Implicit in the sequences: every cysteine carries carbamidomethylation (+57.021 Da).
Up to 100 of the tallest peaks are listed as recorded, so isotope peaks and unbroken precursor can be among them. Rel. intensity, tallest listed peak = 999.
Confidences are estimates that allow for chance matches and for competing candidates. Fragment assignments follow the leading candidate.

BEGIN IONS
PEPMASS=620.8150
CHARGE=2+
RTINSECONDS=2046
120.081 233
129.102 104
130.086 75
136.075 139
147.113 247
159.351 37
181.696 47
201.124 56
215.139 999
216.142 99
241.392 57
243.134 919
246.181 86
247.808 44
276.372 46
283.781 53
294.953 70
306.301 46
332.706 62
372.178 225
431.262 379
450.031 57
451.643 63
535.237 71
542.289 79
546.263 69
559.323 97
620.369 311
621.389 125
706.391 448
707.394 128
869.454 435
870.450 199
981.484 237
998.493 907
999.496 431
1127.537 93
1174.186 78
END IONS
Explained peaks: y1 (147.113), y2 (246.181), y4 (431.262), y5 (559.323), y6 (706.391), y7 (869.454), y8 (998.493), y9 (1127.537), b2 (243.134), b3 (372.178), b4 (535.237), y1-H2O (129.102), y1-NH3 (130.086), y5-NH3 (542.289), a2 (215.139), Imm-F (120.081), Imm-Y (136.075), a2 iso1 (216.142), y6 iso1 (707.394), y7 iso1 (870.450), y8 iso1 (999.496)
Likeliest peptide: IEEYFQGQVK
Posterior probability: 99%
Could also be: -
Formula: C57H85N13O18
Calculated mass: 1239.6136 Da
Cleavages seen: 8 of 9

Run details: This one is from Homo sapiens. Fragmentation used: HCD.